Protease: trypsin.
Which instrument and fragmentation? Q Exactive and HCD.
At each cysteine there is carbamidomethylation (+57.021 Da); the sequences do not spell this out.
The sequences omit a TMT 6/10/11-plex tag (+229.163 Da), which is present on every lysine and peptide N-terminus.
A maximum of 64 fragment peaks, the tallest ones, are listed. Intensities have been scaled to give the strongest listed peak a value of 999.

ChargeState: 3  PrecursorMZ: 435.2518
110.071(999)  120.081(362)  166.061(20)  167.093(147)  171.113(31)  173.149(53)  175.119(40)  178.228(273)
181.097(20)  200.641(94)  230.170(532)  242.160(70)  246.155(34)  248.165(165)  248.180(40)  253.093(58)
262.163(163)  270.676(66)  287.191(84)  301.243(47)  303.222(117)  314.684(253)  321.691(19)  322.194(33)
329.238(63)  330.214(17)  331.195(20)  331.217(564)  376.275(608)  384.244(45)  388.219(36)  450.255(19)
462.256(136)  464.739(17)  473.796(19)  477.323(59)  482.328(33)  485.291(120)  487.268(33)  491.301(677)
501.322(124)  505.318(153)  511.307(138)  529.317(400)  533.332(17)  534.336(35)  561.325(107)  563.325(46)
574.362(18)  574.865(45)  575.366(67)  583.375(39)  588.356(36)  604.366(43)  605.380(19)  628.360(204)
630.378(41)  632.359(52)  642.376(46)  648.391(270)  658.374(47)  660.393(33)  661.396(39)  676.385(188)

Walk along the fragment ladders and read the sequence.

Precursor (3+) at m/z 435.2518: neutral mass 1302.734 Da.

The y-ion series, read from the C-terminus, with a start of 19.018 (water plus a proton):
y1 376.275: +357.257 = K(+229.16)
y2 491.301: +115.026 = D
y3 628.360: +137.059 = H
Mass difference, last y ion to MH+: 675.38 = a gap of unknown composition

From a start of one proton (1.007), the b ions read from the N-terminal end:
b1 331.217: +330.210 = T with the terminal +229.16
b3 529.317: +198.100 = a gap that could be P + T
b4 676.385: +147.068 = F
Subtract the last b ion from the whole peptide (MH+, less water): 609.35 = a gap of unknown composition

The steps fix T<gap 198.100>FHDK, where a mass stands for residues that they leave open.

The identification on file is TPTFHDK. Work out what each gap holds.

198.100 = PT (calculated 198.100)
The peptide's calculated mass is 1302.734 Da.

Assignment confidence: good
Fragment ions:
* 110.071 = imm(H)
* 120.081 = imm(F)
* 230.170 = tag ion
* 246.155 = y(2)++
* 253.093 = internal HD
* 303.222 = a(1)
* 314.684 = y(3)++
* 331.217 = b(1)
* 376.275 = y(1)
* 388.219 = y(4)++
* 464.739 = b(6)++
* 487.268 = y(6)++
* 491.301 = y(2)
* 501.322 = a(3)
* 511.307 = b(3)-H2O
* 529.317 = b(3)
* 628.360 = y(3)
* 648.391 = a(4)
* 658.374 = b(4)-H2O
* 676.385 = b(4)